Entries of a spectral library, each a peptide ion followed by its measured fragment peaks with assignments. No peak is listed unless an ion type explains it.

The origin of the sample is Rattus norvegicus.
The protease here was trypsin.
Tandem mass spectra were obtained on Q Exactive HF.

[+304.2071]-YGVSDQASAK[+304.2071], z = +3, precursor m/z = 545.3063
(1025.523 | 7) b7;
(954.486 | 12) b6;
(936.472 | 3) b6-H2O;
(926.489 | 3) a6;
(826.427 | 50) b5;
(808.416 | 4) b5-H2O;
(791.459 | 3) y5-NH3;
(711.400 | 48) b4;
(693.390 | 15) b4-H2O;
(683.406 | 2) a4;
(680.427 | 23) y4;
(662.416 | 5) y4-H2O;
(624.368 | 100) b3;
(609.389 | 63) y3;
(596.373 | 23) a3;
(591.378 | 4) y3-H2O;
(525.299 | 81) b2;
(522.357 | 46) y2;
(468.278 | 25) b1;
(451.320 | 71) y1;
(440.284 | 7) a1;
(331.125 | 9) int SDQ;
(313.114 | 4) int SDQ-H2O;
(305.214 | 15) whole tag;
(244.093 | 11) int DQ;
(203.066 | 24) int SD;
(185.056 | 2) int SD-H2O;
(175.071 | 6) int SD-CO;
(159.076 | 7) int AS
Confidence in the match: 0.99

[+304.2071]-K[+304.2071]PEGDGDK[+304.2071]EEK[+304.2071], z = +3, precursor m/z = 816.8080
(1998.098 | 11) b10;
(1869.057 | 9) b9;
(1711.901 | 100) y10;
(1485.805 | 16) y8;
(1313.758 | 63) y6;
(1307.711 | 28) b7;
(1141.708 | 50) y4;
(1135.660 | 57) b5;
(963.612 | 16) b3;
(737.517 | 91) b1;
(709.522 | 10) a1;
(709.406 | 8) y3;
(654.358 | 8) b7++;
(580.359 | 8) y2;
(451.320 | 20) y1;
(369.262 | 6) b1++;
(305.215 | 19) whole tag
Confidence in the match: 0.99